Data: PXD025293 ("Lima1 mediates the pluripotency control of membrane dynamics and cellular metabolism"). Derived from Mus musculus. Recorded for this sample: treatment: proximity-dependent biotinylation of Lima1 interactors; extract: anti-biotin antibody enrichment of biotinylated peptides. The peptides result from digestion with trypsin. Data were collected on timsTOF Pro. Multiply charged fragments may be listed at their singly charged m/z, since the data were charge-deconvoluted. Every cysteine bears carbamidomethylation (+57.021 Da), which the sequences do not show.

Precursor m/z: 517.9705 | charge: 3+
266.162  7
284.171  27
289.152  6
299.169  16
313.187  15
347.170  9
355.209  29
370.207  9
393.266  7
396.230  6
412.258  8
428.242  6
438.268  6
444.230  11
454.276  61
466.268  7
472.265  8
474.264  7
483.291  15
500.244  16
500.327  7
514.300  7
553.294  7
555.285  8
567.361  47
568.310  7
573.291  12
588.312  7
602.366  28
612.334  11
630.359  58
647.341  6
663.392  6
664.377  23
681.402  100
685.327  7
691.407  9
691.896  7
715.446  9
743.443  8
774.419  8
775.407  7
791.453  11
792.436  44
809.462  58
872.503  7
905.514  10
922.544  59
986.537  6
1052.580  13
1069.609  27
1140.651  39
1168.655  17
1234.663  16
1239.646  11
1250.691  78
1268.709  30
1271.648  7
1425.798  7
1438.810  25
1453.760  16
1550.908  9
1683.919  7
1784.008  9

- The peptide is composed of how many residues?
  It contains 14 residues.

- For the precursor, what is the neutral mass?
  With 1.00728 as the proton mass, (m/z − 1.00728) × 3 = 1550.890 Da.

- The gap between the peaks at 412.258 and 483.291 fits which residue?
  The residue mass of alanine (A) is 71.037, which matches the gap of 71.033.

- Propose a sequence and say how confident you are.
  * LGLQAFLQNLVAHK [0.99]

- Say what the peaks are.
  284.171: y2 +HK, 355.209: y3 +A, 454.276: y4 +V, 567.361: y5 +L, 681.402: y6 +N, 809.462: y7 +Q, 922.544: y8 +L, 1069.609: y9 +F, 1140.651: y10 +A, 1268.709: y11 +Q, 691.407: y12^2 +L, 1438.810: y13 +G, 412.258: b4, 483.291: b5 +A, 630.359: b6 +F, 743.443: b7 +L, 266.162: y2-H2O, 664.377: y6-NH3, 792.436: y7-NH3, 905.514: y8-NH3, 1052.580: y9-NH3, 466.268: b5-NH3, 602.366: a6, 715.446: a7, 299.169: int(GLQ), 313.187: int(LQA), 347.170: int(QAF), 370.207: int(GLQA)

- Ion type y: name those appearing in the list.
  y2, y3, y4, y5, y6, y7, y8, y9, y10, y11, y12 and y13.

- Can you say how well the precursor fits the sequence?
  Taking 517.9717 as the calculated m/z, the error equals -2.3 ppm.

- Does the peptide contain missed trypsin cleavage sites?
  No.